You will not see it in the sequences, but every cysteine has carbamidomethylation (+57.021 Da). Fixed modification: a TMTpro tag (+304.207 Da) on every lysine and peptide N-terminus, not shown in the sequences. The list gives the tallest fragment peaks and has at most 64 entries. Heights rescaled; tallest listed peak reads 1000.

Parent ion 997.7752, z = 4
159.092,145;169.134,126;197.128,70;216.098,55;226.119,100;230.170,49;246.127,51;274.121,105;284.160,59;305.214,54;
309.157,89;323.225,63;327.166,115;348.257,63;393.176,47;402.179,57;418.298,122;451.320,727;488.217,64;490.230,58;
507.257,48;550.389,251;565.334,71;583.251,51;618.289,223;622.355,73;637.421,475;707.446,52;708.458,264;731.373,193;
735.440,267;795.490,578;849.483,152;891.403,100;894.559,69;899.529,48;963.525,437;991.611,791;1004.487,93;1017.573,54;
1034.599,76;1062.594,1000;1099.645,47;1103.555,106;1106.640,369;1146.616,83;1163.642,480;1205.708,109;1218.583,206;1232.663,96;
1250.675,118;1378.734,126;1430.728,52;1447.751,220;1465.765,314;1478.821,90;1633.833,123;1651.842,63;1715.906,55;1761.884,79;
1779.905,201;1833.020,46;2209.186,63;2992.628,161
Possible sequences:
* IM[Oxidation]GLNNVTSQSWQPQTYQICLVDPVSASVK, 99%
Calculated mass: 3987.0731 Da
Precursor error: -0.4 ppm
Bond coverage: 23 of 29
Precursor neutral mass: 3987.072 Da
Peak labels:
451.32  y1
550.39  y2
637.42  y3
708.46  y4
795.49  y5
894.56  y6
991.61  y7
1106.64  y8
1205.71  y9
1478.82  y11
2209.19  y17
418.30  b1
565.33  b2
622.36  b3
735.44  b4
849.48  b5
963.53  b6
1062.59  b7
1163.64  b8
1250.68  b9
1378.73  b10
1465.77  b11
1651.84  b12
1779.91  b13
899.53  b6-CH4SO
1099.65  b8-CH4SO
1146.62  b8-NH3
1232.66  b9-H2O
1447.75  b11-H2O
1633.83  b12-H2O
1715.91  b13-CH4SO
1761.88  b13-H2O
707.45  a4
1034.60  a7
169.13  internal PV-CO
197.13  internal PV
216.10  internal SQ
226.12  internal QP
274.12  internal SW
284.16  internal PVS
309.16  internal PQT-H2O
327.17  internal PQT
393.18  internal QTY
402.18  internal QSW
488.22  internal CLVD
490.23  internal PQTY
618.29  internal PQTYQ
731.37  internal PQTYQI
159.09  immonium W
305.21  tag ion

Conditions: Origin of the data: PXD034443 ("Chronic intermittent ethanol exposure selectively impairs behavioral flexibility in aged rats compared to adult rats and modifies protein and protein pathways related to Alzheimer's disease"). The biological material was derived from Rattus norvegicus. Experimental condition: material: hippocampus; time: aged (70 weeks old at start); tmt mix: ethanol gavage and water gavage rats; fraction: 12. Enzymatic digestion was performed using trypsin. MS instrument: Q Exactive HF.